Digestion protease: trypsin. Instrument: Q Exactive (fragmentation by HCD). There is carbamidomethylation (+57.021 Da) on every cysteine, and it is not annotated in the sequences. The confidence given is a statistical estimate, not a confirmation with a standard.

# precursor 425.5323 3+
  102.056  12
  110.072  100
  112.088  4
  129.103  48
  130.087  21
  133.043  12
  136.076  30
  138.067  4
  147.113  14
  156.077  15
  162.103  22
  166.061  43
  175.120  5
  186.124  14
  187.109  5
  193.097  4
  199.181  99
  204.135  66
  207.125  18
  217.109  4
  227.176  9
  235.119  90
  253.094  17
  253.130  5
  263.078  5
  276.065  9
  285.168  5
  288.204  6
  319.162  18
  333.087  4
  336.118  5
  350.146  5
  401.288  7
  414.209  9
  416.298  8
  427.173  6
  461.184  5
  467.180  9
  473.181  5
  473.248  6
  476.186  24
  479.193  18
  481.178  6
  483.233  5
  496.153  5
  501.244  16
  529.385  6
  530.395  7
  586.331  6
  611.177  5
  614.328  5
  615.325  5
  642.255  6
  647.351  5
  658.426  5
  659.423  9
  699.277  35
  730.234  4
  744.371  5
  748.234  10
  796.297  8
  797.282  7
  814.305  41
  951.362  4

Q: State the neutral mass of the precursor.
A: 1273.575 Da = 3 × (m/z − 1.00728).

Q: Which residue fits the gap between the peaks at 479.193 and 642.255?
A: Taking the difference yields 163.062, in agreement with tyrosine (Y), residue mass 163.063.

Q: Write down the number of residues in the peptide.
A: The peptide has 11 residues.

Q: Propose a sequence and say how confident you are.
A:
1. LIPHN[Deamidated]GYCDGK, firm, 99%

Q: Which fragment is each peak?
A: H immonium = 110.07, y1-18 = 129.10, y1-17 = 130.09, C(cam) immonium = 133.04, Y immonium = 136.08, y1 = 147.11, y2-18 = 186.12, y2-17 = 187.11, a2 = 199.18, y2 = 204.14, PH-28 internal = 207.13, b2 = 227.18, PH internal = 235.12, HN[Deamidated] internal = 253.09, CD internal = 276.07, y3 = 319.16, CDG internal = 333.09, N[Deamidated]GY internal = 336.12, y6^2 = 350.15, y4-18 = 461.18, y8-18^2 = 467.18, HN[Deamidated]GY internal = 473.18, y8^2 = 476.19, y4 = 479.19, N[Deamidated]GYC internal = 496.15, b6-18 = 615.33, y5 = 642.26, y6 = 699.28, y7-18 = 796.30, y7-17 = 797.28, y7 = 814.31, y8 = 951.36